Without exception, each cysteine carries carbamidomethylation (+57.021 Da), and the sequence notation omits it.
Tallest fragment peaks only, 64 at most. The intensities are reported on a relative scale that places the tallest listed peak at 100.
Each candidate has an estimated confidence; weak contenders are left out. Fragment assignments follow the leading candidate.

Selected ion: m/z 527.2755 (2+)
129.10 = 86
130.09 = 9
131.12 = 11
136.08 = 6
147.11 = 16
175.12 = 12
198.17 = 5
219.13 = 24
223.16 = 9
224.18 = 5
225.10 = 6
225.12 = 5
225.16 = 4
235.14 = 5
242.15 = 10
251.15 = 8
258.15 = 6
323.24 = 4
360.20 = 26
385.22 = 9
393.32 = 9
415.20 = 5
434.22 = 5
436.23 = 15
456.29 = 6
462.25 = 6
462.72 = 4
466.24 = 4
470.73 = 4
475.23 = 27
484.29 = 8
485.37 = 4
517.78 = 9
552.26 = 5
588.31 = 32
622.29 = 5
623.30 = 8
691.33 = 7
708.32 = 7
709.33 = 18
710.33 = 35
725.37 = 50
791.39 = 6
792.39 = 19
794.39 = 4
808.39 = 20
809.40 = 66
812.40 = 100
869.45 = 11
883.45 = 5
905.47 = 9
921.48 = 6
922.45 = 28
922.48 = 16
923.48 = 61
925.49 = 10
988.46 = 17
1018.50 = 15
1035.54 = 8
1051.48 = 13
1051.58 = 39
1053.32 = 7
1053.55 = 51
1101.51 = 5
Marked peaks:
ion	m/z
y1	175.12
b2-17	225.12
b2	242.15
y3	360.20
b4	466.24
y8^2+	470.73
y4	475.23
y5	588.31
y6	725.37
y7-18	794.39
y7	812.40
y8-18	922.45
Top candidate: LQSHIDQGR, high
Elemental formula: C43H72N16O15; Calculated mass: 1052.5363 Da; Intensity explained: 29%; Cleavages seen: 7 of 8; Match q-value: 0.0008

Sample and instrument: Cell-free extracts and soluble and membrane fractions from cultures grown on H2 with tetrachloroethene were analysed by discovery shotgun proteomics. These runs guided peptide selection for a targeted, heavy-peptide quantification. Proteins were proteolysed with trypsin. Measurements were performed with Orbitrap Exploris 480 as the instrument.